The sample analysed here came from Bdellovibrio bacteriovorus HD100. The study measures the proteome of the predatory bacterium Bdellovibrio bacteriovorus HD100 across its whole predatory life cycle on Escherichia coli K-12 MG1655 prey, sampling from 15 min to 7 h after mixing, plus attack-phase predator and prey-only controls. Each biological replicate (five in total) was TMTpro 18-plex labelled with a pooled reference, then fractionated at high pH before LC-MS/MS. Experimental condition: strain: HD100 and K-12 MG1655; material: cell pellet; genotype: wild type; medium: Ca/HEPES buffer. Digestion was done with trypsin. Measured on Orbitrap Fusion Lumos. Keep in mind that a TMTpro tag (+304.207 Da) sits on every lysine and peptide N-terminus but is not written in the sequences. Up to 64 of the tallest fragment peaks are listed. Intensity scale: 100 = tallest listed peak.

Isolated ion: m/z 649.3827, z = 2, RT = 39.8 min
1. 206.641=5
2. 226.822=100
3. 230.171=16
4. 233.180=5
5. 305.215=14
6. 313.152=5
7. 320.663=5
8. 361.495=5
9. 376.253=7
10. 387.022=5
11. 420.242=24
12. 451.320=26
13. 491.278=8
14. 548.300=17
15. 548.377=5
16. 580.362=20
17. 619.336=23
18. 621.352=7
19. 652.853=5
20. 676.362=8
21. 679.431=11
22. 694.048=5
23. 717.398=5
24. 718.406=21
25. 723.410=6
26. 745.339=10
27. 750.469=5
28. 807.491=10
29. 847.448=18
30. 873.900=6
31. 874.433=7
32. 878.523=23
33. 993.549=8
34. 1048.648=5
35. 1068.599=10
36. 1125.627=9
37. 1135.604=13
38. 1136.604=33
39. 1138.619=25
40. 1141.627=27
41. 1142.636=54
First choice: DAGAVEK
Posterior probability: 99%
Runners-up: none found
Modified residues: only the fixed ones | Share of listed intensity explained: 35% | Bond coverage: 6 of 6 | Species: Bdellovibrio bacteriovorus | Observed mass: 1296.751 Da | Order not shown by the fragments: none
Ion assignments: y1 at 451.32, y2 at 580.36, y3 at 679.43, y4 at 750.47, y5 at 807.49, y6 at 878.52, b1 at 420.24, b2 at 491.28, b3 at 548.30, b4 at 619.34, b5 at 718.41, b6 at 847.45, cleaved tag at 305.22